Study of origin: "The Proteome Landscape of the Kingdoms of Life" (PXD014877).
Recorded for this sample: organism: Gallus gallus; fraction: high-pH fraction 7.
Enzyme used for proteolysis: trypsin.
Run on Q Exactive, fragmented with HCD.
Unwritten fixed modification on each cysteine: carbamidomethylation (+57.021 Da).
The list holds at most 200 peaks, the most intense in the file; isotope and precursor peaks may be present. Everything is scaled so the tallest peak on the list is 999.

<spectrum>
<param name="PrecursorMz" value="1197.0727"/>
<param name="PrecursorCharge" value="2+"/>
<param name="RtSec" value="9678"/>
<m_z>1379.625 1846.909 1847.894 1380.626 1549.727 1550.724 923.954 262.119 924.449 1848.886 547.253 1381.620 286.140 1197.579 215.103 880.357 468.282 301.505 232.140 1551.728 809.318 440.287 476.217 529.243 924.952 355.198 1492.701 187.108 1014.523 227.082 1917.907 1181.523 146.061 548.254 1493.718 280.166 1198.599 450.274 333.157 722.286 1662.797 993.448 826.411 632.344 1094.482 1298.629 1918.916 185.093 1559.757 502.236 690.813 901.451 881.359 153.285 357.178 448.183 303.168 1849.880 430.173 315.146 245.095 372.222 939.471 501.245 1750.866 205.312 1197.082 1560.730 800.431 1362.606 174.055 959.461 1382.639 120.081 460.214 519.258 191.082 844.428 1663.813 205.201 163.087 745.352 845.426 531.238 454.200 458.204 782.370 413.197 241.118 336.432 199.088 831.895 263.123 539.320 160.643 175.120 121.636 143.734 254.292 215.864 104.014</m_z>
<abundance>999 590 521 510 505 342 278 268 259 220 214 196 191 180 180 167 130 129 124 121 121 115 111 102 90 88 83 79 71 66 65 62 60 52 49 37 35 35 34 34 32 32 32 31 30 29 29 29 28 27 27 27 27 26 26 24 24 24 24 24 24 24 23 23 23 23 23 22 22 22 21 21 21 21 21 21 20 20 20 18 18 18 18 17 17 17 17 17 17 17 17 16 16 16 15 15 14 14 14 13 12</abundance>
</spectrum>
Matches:
* DVAW(+3.99)APSIGLPTSTIASCSQDGR [90%]
Mods: oxidation to kynurenine on W4 | Theoretical neutral mass: 2392.1329 Da | Intensity explained: 74% | Measured neutral mass: 2392.131 Da | Stretches of unproven order: D1-V2, P6-S7, P11-T12, C18-D21
Annotation:
- 175.120: y1
- 185.093: int PS
- 187.108: a2
- 215.103: b2
- 232.140: y2
- 262.119: int AW(+3.99)
- 263.123: int AW(+3.99) M+1
- 286.140: b3
- 333.157: int AW(+3.99)A
- 355.198: int PSIG
- 458.204: b4-H2O
- 468.282: int PSIGL
- 476.217: b4
- 519.258: a5
- 529.243: b5-H2O
- 547.253: b5
- 548.254: b5 M+1
- 722.286: y6
- 809.318: y7
- 826.411: b8-H2O
- 831.895: y16++
- 844.428: b8
- 845.426: b8 M+1
- 880.357: y8
- 881.359: y8 M+1
- 901.451: b9
- 923.954: y18++
- 924.449: y18++ M+1
- 924.952: y18++ M+2
- 959.461: y19++
- 993.448: y9
- 1014.523: b10
- 1094.482: y10
- 1181.523: y11
- 1362.606: y13-NH3
- 1379.625: y13
- 1380.626: y13 M+1
- 1381.620: y13 M+2
- 1492.701: y14
- 1493.718: y14 M+1
- 1549.727: y15
- 1550.724: y15 M+1
- 1551.728: y15 M+2
- 1662.797: y16
- 1663.813: y16 M+1
- 1846.909: y18
- 1917.907: y19
- 1918.916: y19 M+1